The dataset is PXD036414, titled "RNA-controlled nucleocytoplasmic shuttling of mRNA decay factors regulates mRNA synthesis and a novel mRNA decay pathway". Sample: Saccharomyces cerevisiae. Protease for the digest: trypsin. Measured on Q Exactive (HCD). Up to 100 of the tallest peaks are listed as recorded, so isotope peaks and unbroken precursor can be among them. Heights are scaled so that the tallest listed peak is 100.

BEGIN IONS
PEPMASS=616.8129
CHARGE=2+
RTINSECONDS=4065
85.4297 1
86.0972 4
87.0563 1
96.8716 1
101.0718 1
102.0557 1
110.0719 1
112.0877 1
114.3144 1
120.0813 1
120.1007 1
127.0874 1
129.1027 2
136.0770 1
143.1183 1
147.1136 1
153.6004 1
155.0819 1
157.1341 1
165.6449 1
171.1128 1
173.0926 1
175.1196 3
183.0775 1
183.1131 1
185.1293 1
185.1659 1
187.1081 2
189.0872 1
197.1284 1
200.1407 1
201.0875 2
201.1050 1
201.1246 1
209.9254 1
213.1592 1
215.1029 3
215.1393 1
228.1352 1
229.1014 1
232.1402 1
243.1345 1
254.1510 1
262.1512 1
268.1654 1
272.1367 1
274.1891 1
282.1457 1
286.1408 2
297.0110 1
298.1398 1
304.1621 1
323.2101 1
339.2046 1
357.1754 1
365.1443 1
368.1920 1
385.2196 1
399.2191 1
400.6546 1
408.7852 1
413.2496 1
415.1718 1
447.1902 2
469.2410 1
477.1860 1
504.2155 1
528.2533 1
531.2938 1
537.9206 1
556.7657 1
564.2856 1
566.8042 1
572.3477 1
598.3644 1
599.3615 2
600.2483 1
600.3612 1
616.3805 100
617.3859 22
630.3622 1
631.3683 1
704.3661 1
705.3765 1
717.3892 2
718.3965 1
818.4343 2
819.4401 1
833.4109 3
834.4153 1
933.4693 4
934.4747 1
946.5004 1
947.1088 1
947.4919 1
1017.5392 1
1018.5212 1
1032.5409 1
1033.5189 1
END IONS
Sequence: EAVDTSVNLER
Probability correct: 99%
PTMs: none | Elemental formula: C50H85N15O21 | Mass error: +5.5 ppm | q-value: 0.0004 | Protein's organism: Saccharomyces cerevisiae
Annotated peaks:
86.0972	immonium L/I
87.0563	immonium N
102.0557	a1
112.0877	immonium R-NH3
173.0926	a2
175.1196	y1
183.0775	b2-H2O
201.0875	b2
282.1457	b3-H2O
286.1408	internal AVD
304.1621	y2
357.1754	internal NLE
531.2938	y4
630.3622	y5
631.3683	y5 isotope
717.3892	y6
718.3965	y6 isotope
818.4343	y7
819.4401	y7 isotope
933.4693	y8
934.4747	y8 isotope
1032.5409	y9